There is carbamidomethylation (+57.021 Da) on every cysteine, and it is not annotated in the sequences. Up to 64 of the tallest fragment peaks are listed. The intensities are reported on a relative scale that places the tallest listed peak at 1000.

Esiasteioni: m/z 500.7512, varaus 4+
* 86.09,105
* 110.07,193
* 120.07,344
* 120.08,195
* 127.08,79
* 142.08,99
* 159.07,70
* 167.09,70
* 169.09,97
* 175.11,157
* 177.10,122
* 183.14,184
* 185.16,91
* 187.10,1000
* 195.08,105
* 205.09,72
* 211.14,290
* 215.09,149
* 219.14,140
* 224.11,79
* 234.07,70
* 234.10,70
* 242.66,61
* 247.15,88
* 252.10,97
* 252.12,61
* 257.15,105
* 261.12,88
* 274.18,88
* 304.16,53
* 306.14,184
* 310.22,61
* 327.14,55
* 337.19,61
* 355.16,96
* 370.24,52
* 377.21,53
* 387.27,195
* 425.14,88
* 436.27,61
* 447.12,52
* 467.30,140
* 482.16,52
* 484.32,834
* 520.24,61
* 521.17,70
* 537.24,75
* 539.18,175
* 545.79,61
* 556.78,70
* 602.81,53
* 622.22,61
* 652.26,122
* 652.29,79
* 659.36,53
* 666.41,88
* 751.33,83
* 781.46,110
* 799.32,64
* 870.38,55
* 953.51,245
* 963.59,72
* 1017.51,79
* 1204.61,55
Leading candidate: DVTGFVLGGHGDDM[Oxidation]VPLVR (60%)
Observed mass: 1998.976 Da
Fragment assignments: 86.09 is immonium L/I | 120.08 is immonium F | 306.14 is int TGF | 355.16 is b4-H2O | 370.24 is y3-NH3 | 387.27 is y3 | 425.14 is int HGDD | 467.30 is y4-NH3 | 484.32 is y4 | 520.24 is b5 | 781.46 is y7-CH4SO | 953.51 is y9-CH4SO | 1017.51 is y9 | 1204.61 is y12-CH4SO

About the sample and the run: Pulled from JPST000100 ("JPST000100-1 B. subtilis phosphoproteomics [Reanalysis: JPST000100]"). Biological source: Bacillus subtilis. Recorded for this sample: extract: phosphopeptide enrichment. Digestion of the proteins employed trypsin. Instrument = TripleTOF 5600.